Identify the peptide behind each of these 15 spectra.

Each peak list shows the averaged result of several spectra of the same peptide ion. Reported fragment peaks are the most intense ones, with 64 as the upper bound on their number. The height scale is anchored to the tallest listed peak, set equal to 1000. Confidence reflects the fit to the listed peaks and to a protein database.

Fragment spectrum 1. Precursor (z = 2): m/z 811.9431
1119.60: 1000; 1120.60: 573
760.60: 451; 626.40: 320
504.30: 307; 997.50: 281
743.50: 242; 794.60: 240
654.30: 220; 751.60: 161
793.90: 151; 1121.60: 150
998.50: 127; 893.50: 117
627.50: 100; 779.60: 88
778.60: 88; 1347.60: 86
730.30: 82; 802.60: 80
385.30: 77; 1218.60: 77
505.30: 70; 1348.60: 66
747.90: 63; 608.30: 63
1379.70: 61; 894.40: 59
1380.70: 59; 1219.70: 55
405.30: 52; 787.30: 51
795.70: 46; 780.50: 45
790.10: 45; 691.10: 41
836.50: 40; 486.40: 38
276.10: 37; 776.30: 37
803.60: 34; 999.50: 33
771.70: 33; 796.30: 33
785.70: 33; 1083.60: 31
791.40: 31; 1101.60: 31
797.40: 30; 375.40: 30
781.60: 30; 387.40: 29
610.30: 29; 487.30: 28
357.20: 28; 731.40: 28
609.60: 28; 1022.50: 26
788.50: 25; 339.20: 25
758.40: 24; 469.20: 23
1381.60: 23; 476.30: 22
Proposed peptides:
1. FKEVPEGPIPPSTPK, probability 0.99
Modified residues: none; Theoretical neutral mass: 1621.8716 Da
Annotation: 276.10 = b2, 405.30 = b3, 476.30 = a4, 486.40 = b4-H2O, 504.30 = b4, 505.30 = b4 isotope, 608.30 = y6-H2O, 626.40 = y6, 627.50 = y6 isotope, 730.30 = b6, 731.40 = b6 isotope, 787.30 = b7, 836.50 = y8, 893.50 = y9, 894.40 = y9 isotope, 997.50 = b9, 998.50 = b9 isotope, 1022.50 = y10, 1101.60 = y11-H2O, 1119.60 = y11, 1120.60 = y11 isotope, 1218.60 = y12, 1219.70 = y12 isotope, 1347.60 = y13, 1348.60 = y13 isotope, 1379.70 = b13, 1380.70 = b13 isotope

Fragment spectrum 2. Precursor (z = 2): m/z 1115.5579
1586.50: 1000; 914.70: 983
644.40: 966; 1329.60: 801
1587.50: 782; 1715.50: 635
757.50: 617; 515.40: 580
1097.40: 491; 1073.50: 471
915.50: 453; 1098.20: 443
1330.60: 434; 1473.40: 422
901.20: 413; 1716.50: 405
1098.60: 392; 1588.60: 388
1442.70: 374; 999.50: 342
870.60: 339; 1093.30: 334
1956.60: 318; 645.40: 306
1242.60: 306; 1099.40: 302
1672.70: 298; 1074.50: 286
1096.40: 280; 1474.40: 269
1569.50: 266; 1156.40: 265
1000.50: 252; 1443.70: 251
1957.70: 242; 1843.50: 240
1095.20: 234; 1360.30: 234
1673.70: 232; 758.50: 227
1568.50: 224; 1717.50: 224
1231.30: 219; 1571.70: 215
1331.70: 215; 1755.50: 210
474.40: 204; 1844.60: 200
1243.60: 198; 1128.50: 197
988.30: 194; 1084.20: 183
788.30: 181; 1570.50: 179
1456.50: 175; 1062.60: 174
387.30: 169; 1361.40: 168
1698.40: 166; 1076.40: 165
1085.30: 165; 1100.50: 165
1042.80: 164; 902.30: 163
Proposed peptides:
1. DDLDVTELSNEELLEQLVR, probability 0.99
Modified residues: none; Theoretical neutral mass: 2229.1012 Da; Source protein: Lamina-associated polypeptide 2, isoform beta (Tmpo, Q62733)
Annotation: 387.30 = y3, 515.40 = y4, 644.40 = y5, 645.40 = y5 isotope, 757.50 = y6, 758.50 = y6 isotope, 788.30 = b7, 870.60 = y7, 901.20 = b8, 902.30 = b8 isotope, 988.30 = b9, 999.50 = y8, 1000.50 = y8 isotope, 1128.50 = y9, 1231.30 = b11, 1242.60 = y10, 1243.60 = y10 isotope, 1329.60 = y11, 1330.60 = y11 isotope, 1360.30 = b12, 1361.40 = b12 isotope, 1442.70 = y12, 1443.70 = y12 isotope, 1456.50 = b13-NH3, 1473.40 = b13, 1474.40 = b13 isotope, 1569.50 = b14-NH3, 1570.50 = b14-NH3 isotope, 1571.70 = y13, 1586.50 = b14, 1587.50 = b14 isotope, 1672.70 = y14, 1673.70 = y14 isotope, 1715.50 = b15, 1716.50 = b15 isotope, 1956.60 = b17, 1957.70 = b17 isotope

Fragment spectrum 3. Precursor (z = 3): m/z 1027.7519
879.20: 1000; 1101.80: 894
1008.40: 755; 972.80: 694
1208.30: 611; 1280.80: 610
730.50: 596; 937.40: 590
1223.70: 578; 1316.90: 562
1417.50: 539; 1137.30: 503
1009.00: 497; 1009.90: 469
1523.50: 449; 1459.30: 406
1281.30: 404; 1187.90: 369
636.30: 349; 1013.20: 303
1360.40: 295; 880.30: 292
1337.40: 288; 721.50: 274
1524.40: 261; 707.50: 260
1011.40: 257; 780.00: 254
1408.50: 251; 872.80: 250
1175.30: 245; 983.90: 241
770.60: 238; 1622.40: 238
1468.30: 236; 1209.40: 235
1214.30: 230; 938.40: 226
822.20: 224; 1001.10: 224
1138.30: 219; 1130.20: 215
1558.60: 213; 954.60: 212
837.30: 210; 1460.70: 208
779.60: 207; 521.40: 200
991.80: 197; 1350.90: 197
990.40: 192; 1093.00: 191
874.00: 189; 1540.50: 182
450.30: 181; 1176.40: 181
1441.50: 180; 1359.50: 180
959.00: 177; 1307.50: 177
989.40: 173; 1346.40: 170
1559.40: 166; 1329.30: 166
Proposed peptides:
1. EEERDEEEEGNIVDAEAEEGDADASDTK, probability 0.99
Modified residues: none; Theoretical neutral mass: 3080.2338 Da; Source protein: DNA-directed RNA polymerase I subunit RPA1 (Polr1a, O54889)
Annotation: 450.30 = y4 or b7-H2O(2+), 636.30 = y6, 730.50 = b12(2+), 780.00 = b13(2+), 822.20 = y8, 837.30 = b14(2+), 872.80 = b15(2+), 879.20 = y9, 880.30 = y9 isotope, 937.40 = b16(2+), 972.80 = b17(2+), 1008.40 = y10, 1093.00 = b19-H2O(2+), 1101.80 = b19(2+), 1130.20 = b20(2+), 1137.30 = y11, 1138.30 = y11 isotope, 1175.30 = b9, 1176.40 = b9 isotope, 1187.90 = b21(2+), 1208.30 = y12, 1209.40 = y12 isotope, 1214.30 = b10-H2O or b22-H2O(2+), 1223.70 = b22(2+), 1280.80 = b23(2+), 1307.50 = b24-H2O(2+), 1316.90 = b24(2+), 1329.30 = b11-NH3, 1337.40 = y13, 1346.40 = b11, 1350.90 = b25-H2O(2+), 1360.40 = b25(2+), 1408.50 = y14, 1417.50 = b26(2+), 1441.50 = b12-H2O, 1459.30 = b12 or b27-H2O(2+), 1468.30 = b27(2+) or y27-NH3(2+), 1523.50 = y15, 1524.40 = y15 isotope, 1540.50 = b13-H2O, 1558.60 = b13, 1559.40 = b13 isotope, 1622.40 = y16

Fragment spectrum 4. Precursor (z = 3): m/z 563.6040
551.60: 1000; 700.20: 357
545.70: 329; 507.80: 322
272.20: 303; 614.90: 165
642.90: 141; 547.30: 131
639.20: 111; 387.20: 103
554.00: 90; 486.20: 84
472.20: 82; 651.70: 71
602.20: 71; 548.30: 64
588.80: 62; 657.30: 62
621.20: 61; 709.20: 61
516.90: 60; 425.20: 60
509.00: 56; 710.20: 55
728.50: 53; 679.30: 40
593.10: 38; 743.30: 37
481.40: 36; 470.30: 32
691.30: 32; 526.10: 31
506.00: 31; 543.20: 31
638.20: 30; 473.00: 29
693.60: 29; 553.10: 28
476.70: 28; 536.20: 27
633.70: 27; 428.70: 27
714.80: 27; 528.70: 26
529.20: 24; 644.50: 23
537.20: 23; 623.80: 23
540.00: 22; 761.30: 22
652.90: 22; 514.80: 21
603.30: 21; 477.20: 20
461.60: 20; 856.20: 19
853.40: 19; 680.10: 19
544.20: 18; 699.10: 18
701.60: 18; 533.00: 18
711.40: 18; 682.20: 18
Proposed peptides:
1. ELAETIASDDGTVDPR, probability 0.99
Modified residues: none; Theoretical neutral mass: 1687.7901 Da
Annotation: 272.20 = y2, 387.20 = y3, 425.20 = b4-H2O, 472.20 = y9-H2O(2+), 486.20 = y4, 507.80 = y10-H2O(2+), 551.60 = b11(2+), 614.90 = y12-H2O(2+), 623.80 = y12(2+), 642.90 = b13-H2O(2+), 657.30 = b6, 700.20 = b14-H2O(2+), 728.50 = b7

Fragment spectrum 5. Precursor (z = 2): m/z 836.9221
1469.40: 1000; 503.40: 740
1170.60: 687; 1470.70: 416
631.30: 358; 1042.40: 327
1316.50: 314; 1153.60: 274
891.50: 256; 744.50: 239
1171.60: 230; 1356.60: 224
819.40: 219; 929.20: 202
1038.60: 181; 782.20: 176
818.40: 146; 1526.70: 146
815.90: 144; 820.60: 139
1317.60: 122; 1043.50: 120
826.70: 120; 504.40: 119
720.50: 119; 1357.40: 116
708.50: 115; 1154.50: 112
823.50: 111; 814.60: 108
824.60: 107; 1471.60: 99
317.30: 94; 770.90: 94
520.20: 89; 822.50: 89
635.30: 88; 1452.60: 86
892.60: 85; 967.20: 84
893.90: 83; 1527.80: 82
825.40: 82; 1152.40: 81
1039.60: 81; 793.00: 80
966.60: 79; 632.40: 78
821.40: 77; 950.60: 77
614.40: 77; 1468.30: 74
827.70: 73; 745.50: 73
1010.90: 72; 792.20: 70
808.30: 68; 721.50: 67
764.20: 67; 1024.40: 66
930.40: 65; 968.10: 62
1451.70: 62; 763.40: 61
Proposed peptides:
1. AADVYDFFLQWIGK, probability 0.99
Modified residues: none; Theoretical neutral mass: 1671.8297 Da; Source protein: Cytochrome P450 4B1 (Cyp4b1, P15129)
Annotation: 317.30 = y3, 503.40 = y4, 504.40 = y4 isotope, 520.20 = b5, 614.40 = y5-NH3, 631.30 = y5, 632.40 = y5 isotope, 635.30 = b6, 708.50 = y11(2+), 744.50 = y6, 745.50 = y6 isotope, 764.20 = b7-H2O, 782.20 = b7, 891.50 = y7, 892.60 = y7 isotope, 929.20 = b8, 1024.40 = b9-H2O, 1038.60 = y8, 1039.60 = y8 isotope, 1042.40 = b9, 1043.50 = b9 isotope, 1152.40 = b10-H2O, 1153.60 = y9, 1154.50 = y9 isotope, 1170.60 = b10, 1171.60 = b10 isotope, 1316.50 = y10, 1317.60 = y10 isotope, 1356.60 = b11, 1357.40 = b11 isotope, 1451.70 = b12-H2O, 1452.60 = b12-NH3, 1469.40 = b12, 1526.70 = b13, 1527.80 = b13 isotope

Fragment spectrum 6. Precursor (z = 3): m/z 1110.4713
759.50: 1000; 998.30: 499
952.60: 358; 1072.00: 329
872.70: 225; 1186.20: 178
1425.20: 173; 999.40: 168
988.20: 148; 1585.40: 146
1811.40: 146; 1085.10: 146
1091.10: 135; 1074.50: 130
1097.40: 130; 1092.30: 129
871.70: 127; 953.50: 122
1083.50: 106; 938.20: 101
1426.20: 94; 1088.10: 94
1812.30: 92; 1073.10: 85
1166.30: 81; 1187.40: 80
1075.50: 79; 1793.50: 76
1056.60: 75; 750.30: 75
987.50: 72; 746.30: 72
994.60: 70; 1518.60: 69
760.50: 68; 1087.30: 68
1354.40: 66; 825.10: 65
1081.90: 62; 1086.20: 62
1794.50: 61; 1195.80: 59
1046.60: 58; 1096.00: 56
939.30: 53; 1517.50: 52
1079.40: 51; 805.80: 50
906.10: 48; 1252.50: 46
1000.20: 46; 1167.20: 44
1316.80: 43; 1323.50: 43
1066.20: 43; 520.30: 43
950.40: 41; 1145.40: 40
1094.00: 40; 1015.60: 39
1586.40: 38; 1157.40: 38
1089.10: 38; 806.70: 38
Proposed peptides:
1. C(+57.02)EYLMELM(+15.99)TPAAC(+57.02)PEPPPEVPTDGDHDEL, probability 0.85
2. none of these, probability 0.15
Modified residues: carbamidomethylation on C1, oxidation on M8 and carbamidomethylation on C13; Theoretical neutral mass: 3328.3920 Da
Annotation: 750.30 = y14-H2O(2+), 759.50 = y14(2+), 872.70 = y16(2+), 952.60 = y17(2+), 988.20 = y18(2+), 998.30 = y9, 999.40 = y9 isotope, 1072.00 = y20(2+), 1079.40 = y10-H2O, 1097.40 = y10, 1157.40 = b20-H2O(2+), 1166.30 = b20(2+), 1195.80 = y22(2+), 1252.50 = y23(2+), 1316.80 = y24(2+), 1323.50 = y12, 1517.50 = y14, 1585.40 = y28(2+)

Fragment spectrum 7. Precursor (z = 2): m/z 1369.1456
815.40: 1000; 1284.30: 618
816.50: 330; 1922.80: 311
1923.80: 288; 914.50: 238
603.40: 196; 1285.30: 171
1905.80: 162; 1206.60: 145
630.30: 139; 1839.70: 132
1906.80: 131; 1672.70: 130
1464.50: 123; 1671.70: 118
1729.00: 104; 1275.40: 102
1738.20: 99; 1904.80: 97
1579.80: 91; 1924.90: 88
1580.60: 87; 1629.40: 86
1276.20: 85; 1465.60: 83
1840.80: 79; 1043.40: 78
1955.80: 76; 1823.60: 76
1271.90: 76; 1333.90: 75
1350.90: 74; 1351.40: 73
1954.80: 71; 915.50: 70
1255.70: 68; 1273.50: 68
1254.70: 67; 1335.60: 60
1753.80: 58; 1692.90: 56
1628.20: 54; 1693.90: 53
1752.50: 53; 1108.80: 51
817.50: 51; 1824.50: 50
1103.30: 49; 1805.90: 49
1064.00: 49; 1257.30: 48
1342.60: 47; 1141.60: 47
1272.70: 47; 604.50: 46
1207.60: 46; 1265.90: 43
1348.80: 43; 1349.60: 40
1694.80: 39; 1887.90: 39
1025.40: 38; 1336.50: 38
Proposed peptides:
1. GLPSNNSLDFLDEEYEVPDLDVTR, probability 0.99
Modified residues: none; Theoretical neutral mass: 2736.2766 Da; Source protein: cGMP-dependent 3',5'-cyclic phosphodiesterase (Pde2a, Q01062)
Annotation: 603.40 = y5, 604.50 = y5 isotope, 815.40 = y7, 816.50 = y7 isotope, 914.50 = y8, 915.50 = y8 isotope, 1043.40 = y9, 1141.60 = b11-NH3, 1206.60 = y10, 1207.60 = y10 isotope, 1255.70 = b12-H2O, 1273.50 = b12, 1284.30 = y22(2+), 1335.60 = y11, 1336.50 = y11 isotope, 1464.50 = y12, 1465.60 = y12 isotope, 1579.80 = y13, 1692.90 = y14, 1693.90 = y14 isotope, 1805.90 = b16-H2O, 1823.60 = b16, 1824.50 = b16 isotope, 1839.70 = y15, 1840.80 = y15 isotope, 1904.80 = b17-H2O, 1905.80 = b17-NH3, 1906.80 = b17-NH3 isotope, 1922.80 = b17, 1923.80 = b17 isotope, 1954.80 = y16, 1955.80 = y16 isotope

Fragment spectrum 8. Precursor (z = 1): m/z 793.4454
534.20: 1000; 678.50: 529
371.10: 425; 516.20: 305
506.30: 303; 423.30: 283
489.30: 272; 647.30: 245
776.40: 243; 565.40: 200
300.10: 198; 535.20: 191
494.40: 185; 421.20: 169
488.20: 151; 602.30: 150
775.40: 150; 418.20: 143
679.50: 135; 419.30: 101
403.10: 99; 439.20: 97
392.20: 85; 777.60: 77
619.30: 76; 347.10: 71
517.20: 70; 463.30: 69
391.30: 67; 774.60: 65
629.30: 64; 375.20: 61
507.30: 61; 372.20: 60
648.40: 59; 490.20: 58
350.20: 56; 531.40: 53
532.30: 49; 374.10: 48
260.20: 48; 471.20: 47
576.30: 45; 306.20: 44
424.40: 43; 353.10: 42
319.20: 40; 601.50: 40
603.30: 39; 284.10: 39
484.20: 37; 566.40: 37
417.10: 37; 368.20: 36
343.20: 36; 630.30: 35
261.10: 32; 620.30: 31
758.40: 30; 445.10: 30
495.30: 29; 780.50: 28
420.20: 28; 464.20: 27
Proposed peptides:
1. DIAAYIK, probability 0.99
Modified residues: none; Theoretical neutral mass: 792.4382 Da; Source protein: Dynein light chain 2, cytoplasmic (Dynll2, Q78P75)
Annotation: 300.10 = b3, 371.10 = b4, 372.20 = b4 isotope, 423.30 = y3, 424.40 = y3 isotope, 494.40 = y4, 495.30 = y4 isotope, 506.30 = a5, 516.20 = b5-H2O, 517.20 = b5-H2O isotope, 534.20 = b5, 535.20 = b5 isotope, 565.40 = y5, 566.40 = y5 isotope, 647.30 = b6, 648.40 = b6 isotope, 678.50 = y6, 679.50 = y6 isotope, 775.40 = p-H2O, 776.40 = p-NH3

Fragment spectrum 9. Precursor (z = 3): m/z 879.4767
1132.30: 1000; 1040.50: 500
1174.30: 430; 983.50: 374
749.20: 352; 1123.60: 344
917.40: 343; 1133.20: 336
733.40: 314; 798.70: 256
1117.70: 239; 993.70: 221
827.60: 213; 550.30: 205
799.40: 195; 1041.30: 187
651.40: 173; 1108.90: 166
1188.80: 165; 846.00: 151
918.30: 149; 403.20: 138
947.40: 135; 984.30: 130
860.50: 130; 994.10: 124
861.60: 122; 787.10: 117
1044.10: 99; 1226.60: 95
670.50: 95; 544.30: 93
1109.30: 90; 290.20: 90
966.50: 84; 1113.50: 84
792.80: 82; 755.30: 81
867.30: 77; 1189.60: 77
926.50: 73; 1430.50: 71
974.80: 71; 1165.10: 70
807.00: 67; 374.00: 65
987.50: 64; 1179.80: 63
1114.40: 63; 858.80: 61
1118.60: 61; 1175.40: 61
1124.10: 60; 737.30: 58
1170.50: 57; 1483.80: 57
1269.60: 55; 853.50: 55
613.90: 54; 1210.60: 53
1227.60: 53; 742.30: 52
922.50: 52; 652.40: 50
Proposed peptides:
1. FILPPSYVPVILSGLGGQM(+15.99)TFIDR, probability 0.99
Modified residues: oxidation on M19; Theoretical neutral mass: 2635.4084 Da; Source protein: UDP-glucuronosyltransferase 2B37 (Ugt2b37, P19488)
Annotation: 290.20 = y2, 403.20 = y3, 550.30 = y4, 613.90 = b11(2+), 651.40 = y5, 652.40 = y5 isotope, 670.50 = b12(2+), 733.40 = b14-H2O(2+), 799.40 = b15(2+), 827.60 = b16(2+), 860.50 = y16(2+), 917.40 = b8, 918.30 = b8 isotope, 926.50 = y7, 966.50 = y8-NH3, 983.50 = y8, 993.70 = b19(2+), 1040.50 = y9, 1041.30 = y9 isotope, 1044.10 = b20(2+), 1108.90 = b21-H2O(2+), 1113.50 = b10, 1114.40 = b10 isotope, 1117.70 = b21(2+), 1132.30 = y21(2+), 1165.10 = b22-H2O(2+), 1174.30 = b22(2+), 1179.80 = y22-H2O(2+), 1188.80 = y22(2+), 1210.60 = y11, 1226.60 = b11, 1227.60 = b11 isotope, 1483.80 = b14

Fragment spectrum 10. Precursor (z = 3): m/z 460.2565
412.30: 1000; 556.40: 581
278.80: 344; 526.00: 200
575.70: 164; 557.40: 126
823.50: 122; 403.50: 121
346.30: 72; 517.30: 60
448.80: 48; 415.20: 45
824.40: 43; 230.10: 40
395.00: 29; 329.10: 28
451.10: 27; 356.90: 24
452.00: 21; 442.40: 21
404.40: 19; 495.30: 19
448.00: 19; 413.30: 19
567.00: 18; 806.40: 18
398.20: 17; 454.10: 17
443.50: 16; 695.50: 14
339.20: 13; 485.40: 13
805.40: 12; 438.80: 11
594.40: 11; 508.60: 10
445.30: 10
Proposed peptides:
1. DNVRPLQPLGNR, probability 0.99
Modified residues: none; Theoretical neutral mass: 1377.7477 Da; Source protein: Carbonic anhydrase 4 (Ca4, P48284)
Annotation: 230.10 = b2, 278.80 = y5(2+), 329.10 = b3, 346.30 = y3, 403.50 = b7-H2O(2+), 412.30 = b7(2+), 526.00 = y9(2+), 556.40 = y5, 557.40 = y5 isotope, 575.70 = y10(2+), 823.50 = b7, 824.40 = b7 isotope

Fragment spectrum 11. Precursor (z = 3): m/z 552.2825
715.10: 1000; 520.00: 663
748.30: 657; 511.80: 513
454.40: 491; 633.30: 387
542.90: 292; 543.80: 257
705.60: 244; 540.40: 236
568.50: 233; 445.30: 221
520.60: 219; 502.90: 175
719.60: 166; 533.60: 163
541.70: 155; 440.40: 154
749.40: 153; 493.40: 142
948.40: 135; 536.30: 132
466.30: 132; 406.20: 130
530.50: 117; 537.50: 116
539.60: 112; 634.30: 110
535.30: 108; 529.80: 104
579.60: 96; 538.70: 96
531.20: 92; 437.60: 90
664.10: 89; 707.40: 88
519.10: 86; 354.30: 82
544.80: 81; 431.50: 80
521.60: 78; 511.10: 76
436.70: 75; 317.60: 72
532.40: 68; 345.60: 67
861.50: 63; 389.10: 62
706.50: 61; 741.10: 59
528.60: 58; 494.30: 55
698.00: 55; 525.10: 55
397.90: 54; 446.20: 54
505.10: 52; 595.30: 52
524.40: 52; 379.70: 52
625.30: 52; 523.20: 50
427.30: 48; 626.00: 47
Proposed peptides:
1. AKEHLQSLDINC(+57.02)AR, probability 0.99
Modified residues: carbamidomethylation on C12; Theoretical neutral mass: 1653.8257 Da; Source protein: Cytochrome P450 2E1 (Cyp2e1, P05182)
Annotation: 354.30 = b6(2+), 397.90 = b7(2+), 406.20 = y3, 431.50 = y7(2+), 445.30 = b8-H2O(2+), 454.40 = b8(2+), 466.30 = b4, 502.90 = b9-H2O(2+), 511.80 = b9(2+), 568.50 = b10(2+), 595.30 = y10(2+), 625.30 = b11(2+), 633.30 = y5, 634.30 = y5 isotope, 664.10 = y11(2+), 705.60 = b12(2+), 707.40 = b6, 741.10 = b13(2+), 748.30 = y6, 749.40 = y6 isotope, 861.50 = y7, 948.40 = y8

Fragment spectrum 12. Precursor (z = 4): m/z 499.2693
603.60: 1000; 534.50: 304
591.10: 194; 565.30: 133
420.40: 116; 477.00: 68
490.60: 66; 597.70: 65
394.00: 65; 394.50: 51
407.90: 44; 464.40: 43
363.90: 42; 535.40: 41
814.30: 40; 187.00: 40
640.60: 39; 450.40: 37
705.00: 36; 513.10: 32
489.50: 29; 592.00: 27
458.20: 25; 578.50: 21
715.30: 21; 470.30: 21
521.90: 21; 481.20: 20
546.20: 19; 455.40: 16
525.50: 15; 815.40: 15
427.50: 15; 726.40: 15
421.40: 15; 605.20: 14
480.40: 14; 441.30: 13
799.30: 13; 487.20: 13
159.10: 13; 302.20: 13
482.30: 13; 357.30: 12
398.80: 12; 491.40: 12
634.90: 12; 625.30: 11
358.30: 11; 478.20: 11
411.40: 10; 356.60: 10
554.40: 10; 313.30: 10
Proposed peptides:
1. GEDGVKEVLDILTAELHR, probability 0.99
Modified residues: none; Theoretical neutral mass: 1993.0480 Da; Source protein: 2-Hydroxyacid oxidase 2 (Hao2, Q07523)
Annotation: 187.00 = b2, 363.90 = y6(2+), 420.40 = y7(2+), 458.20 = b5, 521.90 = b10(2+), 534.50 = y9(2+), 565.30 = y15(3+), 578.50 = b11(2+), 591.10 = y10(2+), 603.60 = y16(3+), 705.00 = y12(2+), 715.30 = b7, 814.30 = b8, 815.40 = b8 isotope

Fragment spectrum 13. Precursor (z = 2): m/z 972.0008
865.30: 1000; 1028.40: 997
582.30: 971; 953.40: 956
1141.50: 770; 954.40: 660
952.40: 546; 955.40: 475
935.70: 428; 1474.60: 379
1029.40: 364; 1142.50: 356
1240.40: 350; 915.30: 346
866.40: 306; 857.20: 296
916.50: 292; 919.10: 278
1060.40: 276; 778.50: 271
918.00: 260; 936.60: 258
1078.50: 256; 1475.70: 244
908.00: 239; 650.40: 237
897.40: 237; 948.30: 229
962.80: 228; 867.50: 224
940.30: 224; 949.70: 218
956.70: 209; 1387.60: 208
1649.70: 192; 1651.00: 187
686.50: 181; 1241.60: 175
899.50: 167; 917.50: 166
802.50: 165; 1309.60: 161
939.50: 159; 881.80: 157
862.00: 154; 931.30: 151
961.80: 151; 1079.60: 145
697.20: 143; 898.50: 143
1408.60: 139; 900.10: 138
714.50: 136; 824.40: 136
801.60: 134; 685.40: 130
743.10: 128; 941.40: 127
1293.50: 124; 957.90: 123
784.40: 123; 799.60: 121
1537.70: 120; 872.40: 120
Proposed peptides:
1. AQGLVSFVIYSQDQIM(+15.99)K, probability 0.99
Modified residues: oxidation on M16; Theoretical neutral mass: 1941.9870 Da; Source protein: Glycine N-acyltransferase (Glyat, Q5PQT3)
Annotation: 685.40 = y11-H2O(2+) or b7-H2O, 784.40 = b8-H2O, 802.50 = b8, 865.30 = y7, 866.40 = y7 isotope, 872.40 = y15(2+), 897.40 = b9-H2O, 898.50 = b9-H2O isotope, 915.30 = b9, 962.80 = p-H2O(2+), 1028.40 = y8, 1029.40 = y8 isotope, 1060.40 = b10-H2O, 1078.50 = b10, 1079.60 = b10 isotope, 1141.50 = y9, 1142.50 = y9 isotope, 1240.40 = y10, 1241.60 = y10 isotope, 1293.50 = b12, 1387.60 = y11, 1408.60 = b13, 1474.60 = y12, 1475.70 = y12 isotope, 1649.70 = b15

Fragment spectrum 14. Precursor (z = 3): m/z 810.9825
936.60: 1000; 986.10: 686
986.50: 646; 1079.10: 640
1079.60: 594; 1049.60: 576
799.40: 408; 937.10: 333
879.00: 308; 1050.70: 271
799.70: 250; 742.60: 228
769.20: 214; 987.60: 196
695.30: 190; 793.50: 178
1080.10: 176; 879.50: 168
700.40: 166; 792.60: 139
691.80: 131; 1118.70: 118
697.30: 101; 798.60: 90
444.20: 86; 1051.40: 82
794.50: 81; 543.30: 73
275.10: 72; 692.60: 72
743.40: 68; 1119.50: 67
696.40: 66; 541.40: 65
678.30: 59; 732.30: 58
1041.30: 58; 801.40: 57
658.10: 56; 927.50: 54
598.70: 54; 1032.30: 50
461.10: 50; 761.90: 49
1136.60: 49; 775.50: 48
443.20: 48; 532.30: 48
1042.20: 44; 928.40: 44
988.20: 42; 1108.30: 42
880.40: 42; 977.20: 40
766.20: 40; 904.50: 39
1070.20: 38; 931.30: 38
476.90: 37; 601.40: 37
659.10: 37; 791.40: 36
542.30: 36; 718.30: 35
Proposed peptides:
1. C(+57.02)NGEVDC(+57.02)ITGEDESGC(+57.02)EEDKK, probability 0.99
Modified residues: carbamidomethylation on C1, carbamidomethylation on C7 and carbamidomethylation on C16; Theoretical neutral mass: 2429.9257 Da; Source protein: Complement factor I (Cfi, Q9WUW3)
Annotation: 443.20 = b4-H2O, 444.20 = b4-NH3, 461.10 = b4, 598.70 = y10(2+), 691.80 = y12(2+), 742.60 = y13(2+), 791.40 = y6-NH3, 798.60 = y14(2+), 879.00 = y15(2+), 931.30 = b8-NH3, 936.60 = y16(2+), 986.10 = y17(2+), 1049.60 = b9, 1079.10 = y19(2+) or b19(2+)

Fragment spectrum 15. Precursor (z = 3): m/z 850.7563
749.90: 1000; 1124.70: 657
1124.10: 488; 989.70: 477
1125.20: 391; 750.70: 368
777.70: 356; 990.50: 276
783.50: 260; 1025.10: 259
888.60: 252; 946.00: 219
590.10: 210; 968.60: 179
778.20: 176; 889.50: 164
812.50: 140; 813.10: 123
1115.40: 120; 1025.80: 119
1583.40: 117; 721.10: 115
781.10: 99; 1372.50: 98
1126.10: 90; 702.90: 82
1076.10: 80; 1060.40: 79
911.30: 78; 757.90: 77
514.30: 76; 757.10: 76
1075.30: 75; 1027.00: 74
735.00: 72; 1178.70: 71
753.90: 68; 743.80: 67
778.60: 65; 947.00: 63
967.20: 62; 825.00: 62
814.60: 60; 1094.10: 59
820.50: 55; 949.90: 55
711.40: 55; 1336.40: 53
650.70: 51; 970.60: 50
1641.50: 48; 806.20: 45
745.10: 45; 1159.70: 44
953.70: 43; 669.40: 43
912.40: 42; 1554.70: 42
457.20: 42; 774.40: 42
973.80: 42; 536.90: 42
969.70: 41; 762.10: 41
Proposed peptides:
1. DSTPTASDSQRPEPLGPGGVSGRPGK, probability 0.99
Modified residues: none; Theoretical neutral mass: 2549.2470 Da; Source protein: Protein bassoon (Bsn, O88778)
Annotation: 457.20 = y4, 514.30 = y5, 590.10 = y13(2+), 702.90 = y15(2+), 749.90 = y23(3+), 781.10 = y16(2+), 814.60 = y9, 820.50 = b16(2+), 888.60 = y18(2+) or b18-H2O(2+), 946.00 = y19(2+), 968.60 = y11, 969.70 = y11 isotope, 989.70 = y20(2+), 1025.10 = y21(2+), 1115.40 = y23-H2O(2+), 1124.10 = y23(2+), 1178.70 = y13, 1372.50 = b13

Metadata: Sample origin: Rattus norvegicus. For these spectra the fragmentation method was CID. Expect fragment mass errors of up to 0.5 m/z.